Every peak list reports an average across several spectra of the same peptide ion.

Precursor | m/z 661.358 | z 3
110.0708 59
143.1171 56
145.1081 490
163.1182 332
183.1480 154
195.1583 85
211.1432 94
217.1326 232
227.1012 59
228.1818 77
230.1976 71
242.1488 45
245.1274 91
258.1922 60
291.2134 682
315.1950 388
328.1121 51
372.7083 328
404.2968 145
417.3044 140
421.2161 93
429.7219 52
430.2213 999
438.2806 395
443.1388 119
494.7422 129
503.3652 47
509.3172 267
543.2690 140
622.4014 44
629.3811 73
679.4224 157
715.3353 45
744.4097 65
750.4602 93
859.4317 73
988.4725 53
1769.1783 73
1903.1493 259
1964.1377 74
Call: [+144.1021]-K[+144.1021]PDDDEPFAGLAFK[+144.1021] [0.99]
Modified residues: an iTRAQ 4-plex tag on the N-terminus, an iTRAQ 4-plex tag on K1 and an iTRAQ 4-plex tag on K14; Chemical formula: C83[13C]9H140N19[15N]3O26; Theoretical neutral mass: 1981.0522 Da; Matched intensity: 76%; Backbone bonds with an ion: 12 of 13; Protein match: Elongation factor G, chloroplastic (CPEFG, Q9SI75); Order not fixed by the main ion series: P2-D3
Fragment matches:
ion	m/z
b(5)++	430.22
y(1)	291.21
tag ion	145.11
y(2)	438.28
b(3)++	315.20
b(4)++	372.71
y(3)	509.32
int PF-CO	217.13
y(5)	679.42
b(7)++	543.27
b(1)	417.30
b(6)++	494.74
int PDDD	443.14
y(6)	750.46
b(5)-H2O++	421.22
int PF	245.13
b(3)	629.38
b(5)	859.43
b(4)	744.41
int EP	227.10
b(6)	988.47
int PDD	328.11
int AGL	242.15
y(4)	622.40

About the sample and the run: Sample origin: Arabidopsis thaliana. Ion dissociation was performed by HCD.